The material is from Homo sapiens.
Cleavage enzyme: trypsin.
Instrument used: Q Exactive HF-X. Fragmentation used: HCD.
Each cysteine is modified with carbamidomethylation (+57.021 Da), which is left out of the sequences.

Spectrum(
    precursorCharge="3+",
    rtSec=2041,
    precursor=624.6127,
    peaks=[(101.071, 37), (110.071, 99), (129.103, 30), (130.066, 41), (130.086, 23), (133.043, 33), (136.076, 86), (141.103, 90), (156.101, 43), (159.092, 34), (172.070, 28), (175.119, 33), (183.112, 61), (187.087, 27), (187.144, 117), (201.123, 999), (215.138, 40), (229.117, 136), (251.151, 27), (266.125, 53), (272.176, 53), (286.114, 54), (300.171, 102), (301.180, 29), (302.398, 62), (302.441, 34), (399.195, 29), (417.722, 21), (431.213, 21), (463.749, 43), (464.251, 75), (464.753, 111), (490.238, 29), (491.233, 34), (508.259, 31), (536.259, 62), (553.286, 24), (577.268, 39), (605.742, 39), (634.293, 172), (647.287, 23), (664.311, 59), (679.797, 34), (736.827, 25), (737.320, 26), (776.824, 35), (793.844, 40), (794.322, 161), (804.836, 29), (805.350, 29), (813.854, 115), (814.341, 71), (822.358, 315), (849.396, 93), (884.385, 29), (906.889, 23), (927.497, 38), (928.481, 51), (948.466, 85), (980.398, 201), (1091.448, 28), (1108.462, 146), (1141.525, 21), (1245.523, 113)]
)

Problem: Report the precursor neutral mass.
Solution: The neutral mass is 1870.816 Da, from (m/z − 1.00728) × 3.

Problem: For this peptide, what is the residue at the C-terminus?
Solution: R = arginine.

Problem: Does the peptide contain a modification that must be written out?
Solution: Negative.

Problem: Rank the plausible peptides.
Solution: DLGNNIHQWCGSNSNR (very strong)

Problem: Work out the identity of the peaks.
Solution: {"Q immonium": 101.071, "H immonium": 110.071, "C(cam) immonium": 133.043, "W immonium": 159.092, "internal-GN": 172.070, "y1": 175.119, "a2": 201.123, "b2": 229.117, "internal-IH": 251.151, "internal-HQ": 266.125, "internal-GNN": 286.114, "y4": 490.238, "y5": 577.268, "y6": 634.293, "y11^2": 679.797, "y12^2": 736.827, "y13^2": 793.844, "y7": 794.322, "y14-17^2": 813.854, "y14^2": 822.358, "y8": 980.398, "y9-17": 1091.448, "y9": 1108.462, "y10": 1245.523}

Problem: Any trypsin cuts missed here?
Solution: Count: 0.